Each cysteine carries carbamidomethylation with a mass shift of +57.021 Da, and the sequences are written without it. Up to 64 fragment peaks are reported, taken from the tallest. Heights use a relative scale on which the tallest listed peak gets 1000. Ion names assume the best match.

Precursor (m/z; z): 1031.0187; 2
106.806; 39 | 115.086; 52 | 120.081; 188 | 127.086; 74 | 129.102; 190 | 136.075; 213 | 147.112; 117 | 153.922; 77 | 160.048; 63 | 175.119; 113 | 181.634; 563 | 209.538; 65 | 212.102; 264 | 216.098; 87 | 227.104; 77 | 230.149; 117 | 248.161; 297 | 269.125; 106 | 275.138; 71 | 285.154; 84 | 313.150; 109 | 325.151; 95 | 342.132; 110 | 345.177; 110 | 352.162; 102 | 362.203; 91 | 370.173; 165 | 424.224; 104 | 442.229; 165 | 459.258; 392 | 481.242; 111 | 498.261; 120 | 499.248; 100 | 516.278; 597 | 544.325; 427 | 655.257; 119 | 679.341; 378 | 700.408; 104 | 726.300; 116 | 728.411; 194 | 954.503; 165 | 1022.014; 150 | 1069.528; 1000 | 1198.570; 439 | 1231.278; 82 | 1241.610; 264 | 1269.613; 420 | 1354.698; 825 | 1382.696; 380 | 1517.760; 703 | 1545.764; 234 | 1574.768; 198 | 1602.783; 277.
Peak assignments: 147.112 = y1 +K | 248.161 = y2 +T | 362.203 = y3 +N | 459.258 = y4 +P | 516.278 = y5 +G | 679.341 = y6 +Y | 275.138 = b2 +[+27.9949]-VF | 544.325 = b4 +LR | 728.411 = b6 +PS | 954.503 = b8 +PE | 1069.528 = b9 +D | 1198.570 = b10 +E | 1269.613 = b11 +A | 1382.696 = b12 +I | 1545.764 = b13 +Y | 1602.783 = b14 +G | 129.102 = y1-H2O | 230.149 = y2-H2O | 345.177 = y3-NH3 | 442.229 = y4-NH3 | 498.261 = y5-H2O | 499.248 = y5-NH3 | 1241.610 = a11 | 1354.698 = a12 | 1517.760 = a13 | 1022.014 = prec-H2O++ | 212.102 = internal-PN | 216.098 = internal-NT | 227.104 = internal-PE | 269.125 = internal-GPN | 313.150 = internal-PNT | 342.132 = internal-PED | 370.173 = internal-GPNT | 655.257 = internal-PSPEDE | 120.081 = immonium F | 136.075 = immonium Y
Candidate: [+27.9949]-VFLRPSPEDEAIYGPNTK (more likely than not)
Precursor neutral mass: 2060.023 Da

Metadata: The sample was obtained from Mus musculus. The digestion used trypsin. Run on Orbitrap Eclipse, fragmented with HCD.